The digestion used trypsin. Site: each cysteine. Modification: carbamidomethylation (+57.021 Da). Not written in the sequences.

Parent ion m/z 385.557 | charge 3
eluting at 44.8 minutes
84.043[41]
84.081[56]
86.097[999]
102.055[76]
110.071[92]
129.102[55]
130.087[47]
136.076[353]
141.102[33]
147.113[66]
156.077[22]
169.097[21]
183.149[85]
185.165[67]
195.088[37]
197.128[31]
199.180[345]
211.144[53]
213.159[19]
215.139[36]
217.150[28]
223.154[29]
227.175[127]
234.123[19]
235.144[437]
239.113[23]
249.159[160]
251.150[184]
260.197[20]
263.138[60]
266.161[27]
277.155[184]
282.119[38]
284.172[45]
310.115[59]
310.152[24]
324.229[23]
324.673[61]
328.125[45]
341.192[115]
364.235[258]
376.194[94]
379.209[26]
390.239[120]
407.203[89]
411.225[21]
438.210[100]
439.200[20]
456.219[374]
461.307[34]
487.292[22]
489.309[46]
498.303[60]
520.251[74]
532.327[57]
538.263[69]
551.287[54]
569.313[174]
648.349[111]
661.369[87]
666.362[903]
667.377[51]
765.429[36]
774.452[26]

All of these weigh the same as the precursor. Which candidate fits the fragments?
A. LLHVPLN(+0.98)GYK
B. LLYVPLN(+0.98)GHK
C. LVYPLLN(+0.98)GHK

B fits best. b and y ions matched to peaks: 3 for A, 10 for B and 6 for C.

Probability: 0.99
Marked peaks:
- y1, 147.11
- y2, 284.17
- y3, 341.19
- y4, 456.22
- y5, 569.31
- y6, 666.36
- y7, 765.43
- b2, 227.18
- b3, 390.24
- b4, 489.31
- y1-H2O, 129.10
- y1-NH3, 130.09
- y2-H2O, 266.16
- y4-H2O, 438.21
- y4-NH3, 439.20
- a2, 199.18
- internal-PL-CO, 183.15
- internal-GH, 195.09
- internal-VP, 197.13
- internal-PL, 211.14
- internal-YV-CO, 235.14
- internal-LY-CO, 249.16
- internal-YV, 263.14
- internal-LY, 277.16
- internal-N(+0.98)GH, 310.12
- internal-PLN(+0.98)GH, 520.25
- imm. K-NH3, 84.08
- imm. L/I, 86.10
- imm. H, 110.07
- imm. Y, 136.08